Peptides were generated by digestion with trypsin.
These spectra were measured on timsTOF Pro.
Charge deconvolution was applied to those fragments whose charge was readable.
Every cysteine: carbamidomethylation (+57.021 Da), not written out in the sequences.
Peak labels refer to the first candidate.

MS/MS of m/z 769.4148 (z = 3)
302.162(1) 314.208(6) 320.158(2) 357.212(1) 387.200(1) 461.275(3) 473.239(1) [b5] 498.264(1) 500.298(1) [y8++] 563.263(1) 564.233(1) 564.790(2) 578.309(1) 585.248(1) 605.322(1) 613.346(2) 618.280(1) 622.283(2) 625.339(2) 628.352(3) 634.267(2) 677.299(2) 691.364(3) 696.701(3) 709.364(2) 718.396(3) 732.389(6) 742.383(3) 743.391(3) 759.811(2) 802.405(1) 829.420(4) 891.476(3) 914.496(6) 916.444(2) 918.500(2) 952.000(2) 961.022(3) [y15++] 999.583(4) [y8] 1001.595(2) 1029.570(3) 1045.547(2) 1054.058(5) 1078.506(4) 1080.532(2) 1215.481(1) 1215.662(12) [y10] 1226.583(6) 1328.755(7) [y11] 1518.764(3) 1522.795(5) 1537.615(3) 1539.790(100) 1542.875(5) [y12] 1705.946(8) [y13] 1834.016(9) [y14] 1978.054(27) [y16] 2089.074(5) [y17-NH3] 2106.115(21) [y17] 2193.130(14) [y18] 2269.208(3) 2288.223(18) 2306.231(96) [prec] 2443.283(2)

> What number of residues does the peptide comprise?
The peptide is 19 residues long.

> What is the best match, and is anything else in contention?
LSQGSQYK(hib)ISEPLHIHQVR
Confidence in the match: 0.90

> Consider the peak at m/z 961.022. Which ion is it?
At m/z 961.022 the ion is y15++, which denotes the last 15 residues (SQYKISEPLHIHQVR), charge 2+.

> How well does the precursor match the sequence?
The error is +2.0 ppm, given a calculated m/z of 769.4132.

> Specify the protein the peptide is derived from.
Acyl-coenzyme A thioesterase 9, mitochondrial (Acot9, Q9R0X4), residues 22 to 40.